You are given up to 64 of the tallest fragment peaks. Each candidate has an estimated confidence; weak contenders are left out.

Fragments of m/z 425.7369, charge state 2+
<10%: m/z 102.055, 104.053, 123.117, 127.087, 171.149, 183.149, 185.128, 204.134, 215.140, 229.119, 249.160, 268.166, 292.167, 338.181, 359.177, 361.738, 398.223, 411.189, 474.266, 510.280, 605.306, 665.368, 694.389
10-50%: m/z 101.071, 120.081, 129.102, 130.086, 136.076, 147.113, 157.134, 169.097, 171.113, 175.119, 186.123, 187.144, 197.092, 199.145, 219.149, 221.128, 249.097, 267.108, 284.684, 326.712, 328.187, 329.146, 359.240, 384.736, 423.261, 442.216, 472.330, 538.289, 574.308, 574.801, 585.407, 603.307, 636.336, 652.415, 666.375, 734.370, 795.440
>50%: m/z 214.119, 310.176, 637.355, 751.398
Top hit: VNVDLYK 0.99
Error: -0.4 ppm; Matched intensity: 51%; Cleavages seen: 6 of 6; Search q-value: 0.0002; Precursor neutral mass: 849.459 Da; Stretches of unproven order: none
Annotation:
751.40 → y6
214.12 → b2
637.36 → y5
310.18 → y2
734.37 → y6-NH3
147.11 → y1
129.10 → y1-H2O
538.29 → y4
136.08 → imm. Y
423.26 → y3
329.15 → int(NVD)
328.19 → int(VDL)
197.09 → b2-NH3
186.12 → a2
130.09 → y1-NH3
229.12 → int(DL)
411.19 → b4-NH3
292.17 → y2-H2O

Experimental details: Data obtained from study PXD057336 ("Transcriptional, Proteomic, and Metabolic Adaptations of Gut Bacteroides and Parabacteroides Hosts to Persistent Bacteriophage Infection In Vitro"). Peptides were produced with trypsin as the protease. Spectra were acquired by HCD fragmentation; the instrument was Orbitrap Exploris 480.